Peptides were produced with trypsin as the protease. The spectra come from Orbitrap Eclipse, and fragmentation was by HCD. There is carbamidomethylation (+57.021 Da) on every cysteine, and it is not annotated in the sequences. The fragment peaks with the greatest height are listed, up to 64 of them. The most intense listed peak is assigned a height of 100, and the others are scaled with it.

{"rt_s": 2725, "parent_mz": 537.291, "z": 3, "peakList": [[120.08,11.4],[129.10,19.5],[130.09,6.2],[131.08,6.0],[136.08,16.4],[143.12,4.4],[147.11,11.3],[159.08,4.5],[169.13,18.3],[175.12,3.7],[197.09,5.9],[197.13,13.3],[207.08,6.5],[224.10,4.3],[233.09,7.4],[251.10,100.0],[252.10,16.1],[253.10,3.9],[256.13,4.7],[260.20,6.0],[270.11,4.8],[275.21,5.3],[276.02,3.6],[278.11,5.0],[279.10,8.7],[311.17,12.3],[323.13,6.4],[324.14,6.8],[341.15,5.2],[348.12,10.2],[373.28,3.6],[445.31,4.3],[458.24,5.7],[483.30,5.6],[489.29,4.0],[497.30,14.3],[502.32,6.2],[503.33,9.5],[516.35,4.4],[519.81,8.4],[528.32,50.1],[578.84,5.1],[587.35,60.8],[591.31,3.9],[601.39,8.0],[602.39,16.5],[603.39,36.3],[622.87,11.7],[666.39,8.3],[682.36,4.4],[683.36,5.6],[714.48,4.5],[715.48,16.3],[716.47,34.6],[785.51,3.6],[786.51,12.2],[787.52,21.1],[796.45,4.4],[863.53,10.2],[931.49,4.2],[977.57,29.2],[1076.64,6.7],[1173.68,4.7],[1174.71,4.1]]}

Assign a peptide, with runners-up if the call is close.
DYSAPVNFISAGLKK
Estimated confidence: firm, 99%

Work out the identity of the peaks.
immonium F (120.08), y1-H2O (129.10), y1-NH3 (130.09), internal SA-CO (131.08), immonium Y (136.08), y1 (147.11), internal SA (159.08), internal PV-CO (169.13), internal PV (197.13), a2 (251.10), internal SAP (256.13), y2 (275.21), b2 (279.10), internal PVN (311.17), b3-H2O (348.12), y4 (445.31), internal PVNF (458.24), y9(2+) (489.29), y5 (516.35), y11-NH3(2+) (578.84), y11(2+) (587.35), y6 (603.39), y12(2+) (622.87), y13(2+) (666.39), y7 (716.47), y8 (863.53), y9 (977.57), y10 (1076.64), y11 (1173.68)

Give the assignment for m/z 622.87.
The ion observed at m/z 622.87 is y12(2+). It represents the last 12 residues (APVNFISAGLKK), charge 2+.

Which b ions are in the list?
b2.

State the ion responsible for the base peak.
m/z 251.10 is labelled a2, which refers to the first 2 residues (DY), charge 1+, minus CO.

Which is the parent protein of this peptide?
Tuftelin-interacting protein 11 (Tfip11, Q9ERA6), residues 74 to 88.